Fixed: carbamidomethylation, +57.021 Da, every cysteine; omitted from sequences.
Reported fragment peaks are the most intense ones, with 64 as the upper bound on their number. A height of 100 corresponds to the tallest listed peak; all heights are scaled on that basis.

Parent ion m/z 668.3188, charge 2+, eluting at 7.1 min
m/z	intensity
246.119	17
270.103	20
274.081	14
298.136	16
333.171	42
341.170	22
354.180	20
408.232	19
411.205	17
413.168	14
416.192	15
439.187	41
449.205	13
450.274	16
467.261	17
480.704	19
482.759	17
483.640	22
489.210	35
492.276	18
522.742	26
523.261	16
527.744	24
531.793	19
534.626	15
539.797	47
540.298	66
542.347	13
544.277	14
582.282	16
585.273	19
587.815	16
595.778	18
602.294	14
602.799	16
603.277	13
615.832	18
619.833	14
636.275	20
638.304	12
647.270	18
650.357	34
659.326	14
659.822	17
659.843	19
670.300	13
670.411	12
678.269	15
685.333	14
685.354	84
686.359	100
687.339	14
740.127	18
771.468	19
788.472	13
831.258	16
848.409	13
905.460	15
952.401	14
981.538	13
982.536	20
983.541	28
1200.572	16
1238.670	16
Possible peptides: {"HCQLHVLDGEK": "60%"}
Annotation: 270.103 -> a2 | 333.171 -> y3 | 659.326 -> prec-H2O++ | 659.822 -> prec-NH3++

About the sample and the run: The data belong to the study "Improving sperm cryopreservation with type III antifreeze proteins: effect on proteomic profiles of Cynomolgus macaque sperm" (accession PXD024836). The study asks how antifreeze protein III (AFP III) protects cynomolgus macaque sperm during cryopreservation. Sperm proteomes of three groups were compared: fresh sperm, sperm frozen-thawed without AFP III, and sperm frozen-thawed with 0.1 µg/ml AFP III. Sample conditions: organism: Macaca fascicularis; material: sperm. Proteolytic enzyme: trypsin. Analysis was carried out on timsTOF Pro.